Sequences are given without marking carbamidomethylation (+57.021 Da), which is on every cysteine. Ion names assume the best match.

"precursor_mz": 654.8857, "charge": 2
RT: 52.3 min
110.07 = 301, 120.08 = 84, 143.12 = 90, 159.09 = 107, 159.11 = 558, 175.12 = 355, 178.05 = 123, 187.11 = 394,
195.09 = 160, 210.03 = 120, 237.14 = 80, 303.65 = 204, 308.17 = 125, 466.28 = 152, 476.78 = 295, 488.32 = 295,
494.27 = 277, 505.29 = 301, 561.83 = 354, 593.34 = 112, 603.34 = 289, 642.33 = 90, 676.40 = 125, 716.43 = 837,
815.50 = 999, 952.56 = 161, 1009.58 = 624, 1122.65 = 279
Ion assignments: y1+ +R at 175.12, y4+ +TVL at 488.32, y5+ +D at 603.34, y6+ +L at 716.43, y7+ +V at 815.50, y8+ +H at 952.56, y8++ at 476.78, y9+ +G at 1009.58, y9++ at 505.29, y10+ +L at 1122.65, y10++ at 561.83, b2+ +SV at 187.11, b5+ +LGH at 494.27, b6+ +V at 593.34, a2+ at 159.11, a5+ at 466.28, int. GH at 195.09, int. HV at 237.14, int. LGH at 308.17, H immonium at 110.07
Best match: SVLGHVLDTVLR
Assignment confidence: 0.99
Modifications: none; Mass error: +0.5 ppm; Intensity explained: 88%; Bond coverage: 8 of 11; Measured neutral mass: 1307.757 Da; Residues the ladder does not order: S1-V2, T9-L11

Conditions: The sample was prepared from Amycolatopsis mediterranei S699. Cells lysed in SDS/DTT buffer with heat-freeze cycles and bead beating, acetone/TCA precipitation, trypsin digestion (in-solution or in-gel), nanoLC C18 reversed-phase with data-dependent MS/MS on an Orbitrap. Recorded for this sample: material: cells. Enzyme used for proteolysis: trypsin. The measurements were made on Q Exactive.